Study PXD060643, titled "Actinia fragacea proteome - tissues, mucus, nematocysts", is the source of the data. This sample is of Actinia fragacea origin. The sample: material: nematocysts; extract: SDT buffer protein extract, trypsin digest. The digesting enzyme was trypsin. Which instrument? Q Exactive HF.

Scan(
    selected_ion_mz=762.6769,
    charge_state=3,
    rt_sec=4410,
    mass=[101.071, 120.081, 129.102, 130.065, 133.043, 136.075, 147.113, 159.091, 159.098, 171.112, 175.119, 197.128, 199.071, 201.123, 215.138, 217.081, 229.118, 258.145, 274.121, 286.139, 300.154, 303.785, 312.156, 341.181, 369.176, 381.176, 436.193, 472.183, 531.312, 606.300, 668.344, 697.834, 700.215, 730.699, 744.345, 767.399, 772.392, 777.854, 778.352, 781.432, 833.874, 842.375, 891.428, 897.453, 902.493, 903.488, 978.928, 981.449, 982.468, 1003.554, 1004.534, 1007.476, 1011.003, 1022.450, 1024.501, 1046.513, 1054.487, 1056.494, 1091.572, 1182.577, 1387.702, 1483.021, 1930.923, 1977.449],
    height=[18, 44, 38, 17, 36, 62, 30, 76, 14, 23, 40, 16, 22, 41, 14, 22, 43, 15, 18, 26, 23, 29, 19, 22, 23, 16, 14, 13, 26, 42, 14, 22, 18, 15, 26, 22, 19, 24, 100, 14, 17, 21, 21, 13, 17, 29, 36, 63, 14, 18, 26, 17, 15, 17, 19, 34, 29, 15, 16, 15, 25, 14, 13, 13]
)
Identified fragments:
175.119  y1
436.193  y3
606.300  y5
778.352  y7
891.428  y8
1054.487  y9
1182.577  y10
697.834  y12++
777.854  y13++
842.375  y14++
978.928  y16++
217.081  b2
833.874  y14-NH3++
199.071  b2-H2O
312.156  b3-H2O
472.183  b4-H2O
286.139  internal-IGD
341.181  internal-PDK
133.043  imm. C(cam)
136.075  imm. Y
Candidate peptides:
1. ESIC(+57.02)LEC(+57.02)PDKYIGDGITC(+57.02)R [99%]
Mods: carbamidomethylation on C4, carbamidomethylation on C7 and carbamidomethylation on C18; Chemical formula: C94H152N26O34S3; Precursor error: -1.6 ppm; Intensity explained: 37%; Backbone bonds with an ion: 12 of 18; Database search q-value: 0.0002; From protein: Deleted in malignant brain tumors 1 protein-like (LOC116299620, A0A6P8IDD0); Protein positions: 1471-1489; Stretches of unproven order: E1-S2, C4-L5, P8-D9, G13-D14, G15-I16, T17-C18